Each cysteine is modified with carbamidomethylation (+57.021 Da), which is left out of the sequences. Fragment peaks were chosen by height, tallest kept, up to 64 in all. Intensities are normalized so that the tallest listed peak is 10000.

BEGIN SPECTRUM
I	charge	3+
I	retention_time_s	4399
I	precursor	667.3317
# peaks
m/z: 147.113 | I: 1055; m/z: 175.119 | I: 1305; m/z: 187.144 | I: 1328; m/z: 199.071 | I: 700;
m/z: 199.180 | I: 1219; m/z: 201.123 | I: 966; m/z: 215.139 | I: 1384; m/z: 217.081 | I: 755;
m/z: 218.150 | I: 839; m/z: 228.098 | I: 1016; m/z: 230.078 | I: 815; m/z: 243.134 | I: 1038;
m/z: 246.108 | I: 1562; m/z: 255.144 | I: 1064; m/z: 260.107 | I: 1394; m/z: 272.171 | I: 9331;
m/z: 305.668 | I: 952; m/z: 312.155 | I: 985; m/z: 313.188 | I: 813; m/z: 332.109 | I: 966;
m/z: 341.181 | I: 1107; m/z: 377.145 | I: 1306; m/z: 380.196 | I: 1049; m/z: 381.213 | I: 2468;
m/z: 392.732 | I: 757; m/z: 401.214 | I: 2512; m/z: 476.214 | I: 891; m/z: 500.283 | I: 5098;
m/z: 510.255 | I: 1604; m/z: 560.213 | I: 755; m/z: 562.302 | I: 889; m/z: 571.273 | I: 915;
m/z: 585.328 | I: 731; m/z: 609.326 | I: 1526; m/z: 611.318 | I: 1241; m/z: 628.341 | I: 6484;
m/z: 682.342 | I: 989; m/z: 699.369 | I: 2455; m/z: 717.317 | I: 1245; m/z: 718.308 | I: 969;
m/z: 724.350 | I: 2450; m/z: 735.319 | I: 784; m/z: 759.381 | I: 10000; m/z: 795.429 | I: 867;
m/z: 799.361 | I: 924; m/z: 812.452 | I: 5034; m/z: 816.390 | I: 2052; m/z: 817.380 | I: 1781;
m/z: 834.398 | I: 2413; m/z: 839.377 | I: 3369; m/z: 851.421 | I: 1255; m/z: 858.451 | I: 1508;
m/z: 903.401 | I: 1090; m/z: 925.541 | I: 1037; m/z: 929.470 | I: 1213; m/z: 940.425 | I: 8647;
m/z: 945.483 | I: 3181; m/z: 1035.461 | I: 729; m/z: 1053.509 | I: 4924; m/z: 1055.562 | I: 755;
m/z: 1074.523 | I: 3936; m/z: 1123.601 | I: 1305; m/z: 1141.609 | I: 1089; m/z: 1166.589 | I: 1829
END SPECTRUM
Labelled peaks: 147.113: y1, 201.123: y2-NH3, 218.150: y2, 228.098: b3-H2O, 246.108: b3, 332.109: int(TDD), 341.181: b4-H2O, 377.145: int(FDN), 381.213: y3, 476.214: int(FDNV), 510.255: y4, 609.326: y5, 717.317: b7-H2O, 718.308: b7-NH3, 724.350: y6, 816.390: b8-H2O, 834.398: b8, 839.377: y7, 929.470: b9-H2O, 940.425: y8, 1053.509: y9, 1166.589: y10
Match: SGTIFDNVLITDDVEYAK
Reliability: confident
Could also be: nothing close
Modified residues: none
Chemical formula: C89H138N20O32
Theoretical neutral mass: 1998.9786 Da
Matched intensity: 35%
Backbone bonds with an ion: 11 of 17
Protein match: Calreticulin (PSYICH_LOCUS3617, A0A9P0CJQ3)
Location: 322-339
Precursor neutral mass: 1998.973 Da

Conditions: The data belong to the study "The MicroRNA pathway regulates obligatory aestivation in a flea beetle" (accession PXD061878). The sample was prepared from Psylliodes chrysocephalus. Conditions of this sample: material: whole body, adult females (pool of 4). Digest: trypsin. Which instrument and fragmentation? Q Exactive and HCD.